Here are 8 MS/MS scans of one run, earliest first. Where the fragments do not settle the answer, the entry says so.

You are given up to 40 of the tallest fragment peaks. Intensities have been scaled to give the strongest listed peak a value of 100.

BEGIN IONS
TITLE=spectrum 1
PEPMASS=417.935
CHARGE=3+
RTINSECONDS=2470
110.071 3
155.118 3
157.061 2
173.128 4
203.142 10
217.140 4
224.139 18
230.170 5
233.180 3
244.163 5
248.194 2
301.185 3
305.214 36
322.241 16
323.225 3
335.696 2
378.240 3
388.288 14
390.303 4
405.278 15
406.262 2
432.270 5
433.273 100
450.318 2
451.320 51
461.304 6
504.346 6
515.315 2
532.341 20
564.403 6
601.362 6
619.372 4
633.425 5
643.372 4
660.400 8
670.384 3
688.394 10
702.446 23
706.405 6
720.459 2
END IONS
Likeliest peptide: unidentified

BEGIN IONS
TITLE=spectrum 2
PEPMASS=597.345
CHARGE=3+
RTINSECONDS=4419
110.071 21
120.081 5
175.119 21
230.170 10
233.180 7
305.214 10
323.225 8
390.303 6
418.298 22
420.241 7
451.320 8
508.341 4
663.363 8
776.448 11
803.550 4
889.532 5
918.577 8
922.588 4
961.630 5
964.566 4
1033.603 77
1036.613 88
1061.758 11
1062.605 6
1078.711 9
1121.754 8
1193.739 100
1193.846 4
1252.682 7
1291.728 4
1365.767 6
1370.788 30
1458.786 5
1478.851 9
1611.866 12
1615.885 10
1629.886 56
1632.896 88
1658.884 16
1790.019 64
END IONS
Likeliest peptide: no confident match

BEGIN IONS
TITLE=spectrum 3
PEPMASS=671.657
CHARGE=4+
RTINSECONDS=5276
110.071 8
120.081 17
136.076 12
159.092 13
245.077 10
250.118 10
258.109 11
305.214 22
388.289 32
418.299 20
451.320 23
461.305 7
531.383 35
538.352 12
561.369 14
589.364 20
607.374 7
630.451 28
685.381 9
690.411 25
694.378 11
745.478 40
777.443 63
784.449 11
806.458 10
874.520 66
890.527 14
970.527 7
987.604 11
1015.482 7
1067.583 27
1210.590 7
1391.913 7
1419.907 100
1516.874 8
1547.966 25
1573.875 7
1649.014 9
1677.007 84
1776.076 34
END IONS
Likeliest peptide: [+304.2071]-IIVDELK[+304.2071]QEVISTS[-18.0106]SK[+304.2071]
Estimated confidence: leaning
Not ruled out: [+304.2071]-IIVDELK[+304.2071]QEVIST[-18.0106]SSK[+304.2071] (doubtful)
Interpreted peaks, taking the likeliest candidate:
451.320 → y1
538.352 → y2
607.374 → y3
418.299 → b1
531.383 → b2
630.451 → b3
745.478 → b4
874.520 → b5
987.604 → b6
1419.907 → b7
1547.966 → b8
1677.007 → b9
1776.076 → b10
589.364 → y3-H2O
690.411 → y4-H2O
777.443 → y5-H2O
890.527 → y6-H2O
1391.913 → a7
1649.014 → a9
245.077 → int DE
258.109 → int QE
561.369 → int K[+304.2071]Q
305.214 → tag ion

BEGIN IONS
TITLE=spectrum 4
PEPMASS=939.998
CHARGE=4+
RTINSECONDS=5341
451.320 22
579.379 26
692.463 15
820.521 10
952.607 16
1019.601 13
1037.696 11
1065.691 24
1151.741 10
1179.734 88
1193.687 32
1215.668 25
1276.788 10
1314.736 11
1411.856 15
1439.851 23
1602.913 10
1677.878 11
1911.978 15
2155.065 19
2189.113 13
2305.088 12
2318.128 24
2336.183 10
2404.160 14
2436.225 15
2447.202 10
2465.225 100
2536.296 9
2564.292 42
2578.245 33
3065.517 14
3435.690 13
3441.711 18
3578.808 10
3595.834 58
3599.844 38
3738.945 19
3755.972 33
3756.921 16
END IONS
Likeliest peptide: unidentified

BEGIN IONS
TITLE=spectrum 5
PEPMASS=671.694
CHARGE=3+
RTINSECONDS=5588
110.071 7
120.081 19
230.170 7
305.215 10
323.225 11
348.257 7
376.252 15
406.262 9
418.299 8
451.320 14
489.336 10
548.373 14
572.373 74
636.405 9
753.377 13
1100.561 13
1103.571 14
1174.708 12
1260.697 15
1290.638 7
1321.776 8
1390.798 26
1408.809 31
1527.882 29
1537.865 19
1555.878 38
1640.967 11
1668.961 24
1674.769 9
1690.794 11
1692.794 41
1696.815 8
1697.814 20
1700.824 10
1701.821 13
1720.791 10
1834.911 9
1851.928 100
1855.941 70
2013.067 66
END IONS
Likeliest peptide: [+304.2071]-TTMDLMEGIFPK[+304.2071] and a sodium ion in place of a proton (+21.982 Da), position not fixed by the fragments
Estimated confidence: tentative
Interpreted peaks:
451.320 → y1
548.373 → y2
1260.697 → y8
406.262 → b1
753.377 → b4
2013.067 → precursor
120.081 → imm F
305.215 → tag ion

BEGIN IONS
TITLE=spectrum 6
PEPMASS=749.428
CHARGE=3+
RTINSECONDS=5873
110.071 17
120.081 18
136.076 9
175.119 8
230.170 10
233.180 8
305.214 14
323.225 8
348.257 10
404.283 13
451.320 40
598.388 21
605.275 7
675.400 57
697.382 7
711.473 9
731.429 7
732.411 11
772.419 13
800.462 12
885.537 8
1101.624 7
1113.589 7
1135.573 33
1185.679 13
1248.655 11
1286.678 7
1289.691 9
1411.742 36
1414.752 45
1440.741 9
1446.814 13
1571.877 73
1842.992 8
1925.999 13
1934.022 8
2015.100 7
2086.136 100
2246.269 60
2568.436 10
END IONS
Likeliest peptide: [+304.2071]-VGVDPLIIPTDYWK[+304.2071] + a sodium ion in place of a proton (+21.982 Da) (site open)
Estimated confidence: fairly confident
Interpreted peaks:
451.320 → y1
800.462 → y3
1135.573 → y6
1248.655 → y7
1571.877 → y10
1842.992 → y13
404.283 → b1
675.400 → b4
885.537 → b6
1446.814 → b11
2246.269 → precursor
136.076 → imm Y
305.214 → tag ion

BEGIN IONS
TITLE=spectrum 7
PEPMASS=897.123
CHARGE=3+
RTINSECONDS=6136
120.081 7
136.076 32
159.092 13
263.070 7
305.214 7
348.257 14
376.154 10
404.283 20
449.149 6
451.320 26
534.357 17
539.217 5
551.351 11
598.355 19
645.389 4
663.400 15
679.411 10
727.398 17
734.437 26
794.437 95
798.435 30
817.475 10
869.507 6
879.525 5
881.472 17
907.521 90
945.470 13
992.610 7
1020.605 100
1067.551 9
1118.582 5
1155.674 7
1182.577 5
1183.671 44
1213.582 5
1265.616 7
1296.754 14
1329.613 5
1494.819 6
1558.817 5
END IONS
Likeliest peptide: [+304.2071]-VFQDLLYLMDWM[+31.9898]AEM[+15.9949]K[+304.2071]
Estimated confidence: fairly confident
Interpreted peaks:
451.320 → y1
598.355 → y2
727.398 → y3
798.435 → y4
404.283 → b1
551.351 → b2
679.411 → b3
794.437 → b4
907.521 → b5
1020.605 → b6
1183.671 → b7
1296.754 → b8
534.357 → y2-CH4SO
663.400 → y3-CH4SO
734.437 → y4-CH4SO
1329.613 → y8-CH4SO
879.525 → a5
992.610 → a6
1155.674 → a7
120.081 → imm F
136.076 → imm Y
159.092 → imm W
305.214 → tag ion

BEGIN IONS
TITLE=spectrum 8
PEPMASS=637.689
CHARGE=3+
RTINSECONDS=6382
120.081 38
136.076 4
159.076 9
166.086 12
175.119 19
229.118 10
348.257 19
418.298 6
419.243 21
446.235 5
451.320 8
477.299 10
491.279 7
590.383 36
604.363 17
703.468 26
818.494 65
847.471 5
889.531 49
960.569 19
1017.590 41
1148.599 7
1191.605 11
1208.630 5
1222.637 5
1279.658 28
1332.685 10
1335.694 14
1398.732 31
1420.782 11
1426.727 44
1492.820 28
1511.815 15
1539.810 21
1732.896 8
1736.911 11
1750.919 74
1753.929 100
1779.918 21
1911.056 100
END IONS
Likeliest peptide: [+304.2071]-GELVPLETVLDMLR and a sodium ion in place of a proton (+21.982 Da), position not fixed by the fragments
Estimated confidence: tentative
Interpreted peaks:
175.119 → y1
419.243 → y3
847.471 → y7
1208.630 → y10
1420.782 → y12
491.279 → b2
604.363 → b3
1492.820 → b11
1191.605 → y10-NH3
1911.056 → precursor

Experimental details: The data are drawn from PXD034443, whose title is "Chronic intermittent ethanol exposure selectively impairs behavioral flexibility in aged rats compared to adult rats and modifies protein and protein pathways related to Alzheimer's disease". This one is from Rattus norvegicus. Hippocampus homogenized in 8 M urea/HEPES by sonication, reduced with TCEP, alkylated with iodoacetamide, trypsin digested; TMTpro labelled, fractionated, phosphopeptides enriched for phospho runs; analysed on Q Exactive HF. Sample conditions: material: hippocampus; time: aged (70 weeks old at start); tmt mix: ethanol gavage and water gavage rats; fraction: 10. The protease used was trypsin. Measurements were performed with Q Exactive HF as the instrument.